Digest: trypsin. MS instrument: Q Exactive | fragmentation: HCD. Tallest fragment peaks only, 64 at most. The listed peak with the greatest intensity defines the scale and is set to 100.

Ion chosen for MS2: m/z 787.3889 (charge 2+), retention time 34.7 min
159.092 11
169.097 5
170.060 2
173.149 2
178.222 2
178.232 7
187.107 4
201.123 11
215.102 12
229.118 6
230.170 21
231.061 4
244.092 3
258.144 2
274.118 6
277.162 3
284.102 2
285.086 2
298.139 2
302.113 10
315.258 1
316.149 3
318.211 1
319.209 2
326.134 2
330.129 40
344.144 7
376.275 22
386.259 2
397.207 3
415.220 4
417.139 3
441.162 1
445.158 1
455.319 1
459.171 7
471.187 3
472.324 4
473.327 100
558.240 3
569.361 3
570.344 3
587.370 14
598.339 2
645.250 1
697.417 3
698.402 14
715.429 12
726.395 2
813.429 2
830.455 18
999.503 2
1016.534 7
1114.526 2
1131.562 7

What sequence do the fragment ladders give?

The neutral mass of the precursor (m/z 787.3889, 2+) is 1572.763 Da.

Stepping through the y ions from the C-terminus, beginning from water plus a proton (19.018):
y1 376.275: +357.257 = K(+229.16)
y2 473.327: +97.052 = P
y3 587.370: +114.043 = N
y4 715.429: +128.059 = Q
y5 830.455: +115.026 = D
y6 1016.534: +186.079 = W
y7 1131.562: +115.028 = D
Gap between the last y ion and the whole peptide (MH+): 442.21 = a gap of unknown composition

For the b series, read from the N-terminus and start from a proton (1.007):
b2 215.102: +214.095 = a gap that could be D + V
b3 330.129: +115.027 = D
b5 558.240: +228.111 = a gap that could be D + L/I, or E + V, or M + P

From b 330.129, y 1131.562 and the neutral mass: 113.09 = L/I

These singly charged ions give only part of the sequence: (214.095 Da)DLDWDQNPK(+229.16). L = Leu or Ile.

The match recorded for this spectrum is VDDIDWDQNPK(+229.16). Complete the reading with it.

Gap 214.095 -> VD (214.095)
The whole peptide comes to 1572.762 Da, against 1572.763 measured.

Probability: 99%
Labelled peaks: 159.092 -> immonium W, 187.107 -> a2, 201.123 -> DI-CO internal, 215.102 -> b2, 229.118 -> DI internal, 230.170 -> cleaved tag, 231.061 -> DD internal, 244.092 -> DQ internal, 274.118 -> DW-CO internal, 302.113 -> DW internal, 330.129 -> b3, 344.144 -> DDI internal, 376.275 -> y1, 417.139 -> DWD internal, 455.319 -> y2-H2O, 459.171 -> DDID internal, 473.327 -> y2, 558.240 -> b5, 569.361 -> y3-H2O, 570.344 -> y3-NH3, 587.370 -> y3, 697.417 -> y4-H2O, 698.402 -> y4-NH3, 715.429 -> y4, 813.429 -> y5-NH3, 830.455 -> y5, 999.503 -> y6-NH3, 1016.534 -> y6, 1114.526 -> y7-NH3, 1131.562 -> y7